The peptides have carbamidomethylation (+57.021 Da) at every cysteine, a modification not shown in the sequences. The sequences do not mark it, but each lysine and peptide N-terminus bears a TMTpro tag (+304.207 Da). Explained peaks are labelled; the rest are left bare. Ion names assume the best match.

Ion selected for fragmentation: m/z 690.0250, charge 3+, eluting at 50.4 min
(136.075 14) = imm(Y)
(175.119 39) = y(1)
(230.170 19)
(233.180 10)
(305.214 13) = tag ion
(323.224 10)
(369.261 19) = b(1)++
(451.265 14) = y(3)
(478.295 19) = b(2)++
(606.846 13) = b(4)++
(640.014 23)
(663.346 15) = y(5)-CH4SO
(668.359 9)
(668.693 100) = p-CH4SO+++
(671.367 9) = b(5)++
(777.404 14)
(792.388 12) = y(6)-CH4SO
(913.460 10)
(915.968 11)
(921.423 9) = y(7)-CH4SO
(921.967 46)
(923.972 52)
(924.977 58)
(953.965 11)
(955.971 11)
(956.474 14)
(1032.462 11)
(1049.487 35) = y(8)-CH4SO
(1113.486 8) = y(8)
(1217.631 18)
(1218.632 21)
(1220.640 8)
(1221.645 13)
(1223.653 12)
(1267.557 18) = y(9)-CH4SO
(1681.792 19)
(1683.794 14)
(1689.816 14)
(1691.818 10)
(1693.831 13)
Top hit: KW(diox)QEEM(ox)ELYR
Probability correct: 90%
Alternatives: nothing close
Mods: dioxidation on W2 and oxidation on M6
Elemental formula: C79[13C]14H144N18[15N]4O28S
Mass error: -2.9 ppm
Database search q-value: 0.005
Measured neutral mass: 2067.053 Da
Order not shown by the fragments: Q3-E4, M6-E7, L8-Y9

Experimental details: Source organism: Homo sapiens. Proteins were proteolysed with trypsin. Peptides were fragmented with HCD and the spectra were recorded on Orbitrap Exploris 480.